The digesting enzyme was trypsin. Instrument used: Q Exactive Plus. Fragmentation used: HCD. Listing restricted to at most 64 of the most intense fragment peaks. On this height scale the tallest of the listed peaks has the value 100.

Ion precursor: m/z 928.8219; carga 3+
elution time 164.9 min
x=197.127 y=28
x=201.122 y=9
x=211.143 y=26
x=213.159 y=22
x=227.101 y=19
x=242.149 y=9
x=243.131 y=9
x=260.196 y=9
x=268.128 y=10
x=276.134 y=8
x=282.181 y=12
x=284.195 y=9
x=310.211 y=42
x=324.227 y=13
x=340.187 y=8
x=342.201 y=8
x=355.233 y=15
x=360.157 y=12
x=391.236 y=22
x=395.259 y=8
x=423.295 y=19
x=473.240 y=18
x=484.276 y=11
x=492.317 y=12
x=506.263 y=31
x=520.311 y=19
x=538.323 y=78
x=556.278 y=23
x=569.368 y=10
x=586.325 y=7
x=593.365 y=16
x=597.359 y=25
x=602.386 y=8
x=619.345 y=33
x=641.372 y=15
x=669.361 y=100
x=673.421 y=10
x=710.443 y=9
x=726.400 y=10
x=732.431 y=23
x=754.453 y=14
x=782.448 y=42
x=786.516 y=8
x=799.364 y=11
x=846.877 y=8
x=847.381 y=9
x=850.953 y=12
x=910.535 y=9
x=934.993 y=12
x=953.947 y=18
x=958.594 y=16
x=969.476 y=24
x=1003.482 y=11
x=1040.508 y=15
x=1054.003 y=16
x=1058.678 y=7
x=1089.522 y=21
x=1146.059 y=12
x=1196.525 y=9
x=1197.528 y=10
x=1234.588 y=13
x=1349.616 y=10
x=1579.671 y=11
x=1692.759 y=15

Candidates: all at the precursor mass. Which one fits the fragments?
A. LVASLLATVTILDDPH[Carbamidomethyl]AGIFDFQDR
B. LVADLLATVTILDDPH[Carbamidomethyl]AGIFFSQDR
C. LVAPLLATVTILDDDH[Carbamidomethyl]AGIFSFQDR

LVAPLLATVTILDDDH[Carbamidomethyl]AGIFSFQDR, listed as C. b and y ions matched: 2 for A, 6 for B and 15 for C.

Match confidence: fairly confident, 90%
Labelled peaks: b(2) (213.159) | b(3) (284.195) | y(6) (799.364) | y(14)++ (846.877) | y(14)++ isotope (847.381) | y(16)++ (953.947) | y(8) (969.476) | y(17)++ (1003.482) | y(9) (1040.508) | y(18)++ (1054.003) | y(19)++ (1089.522) | y(20)++ (1146.059) | y(10) (1234.588) | y(11) (1349.616) | y(13) (1579.671) | y(14) (1692.759)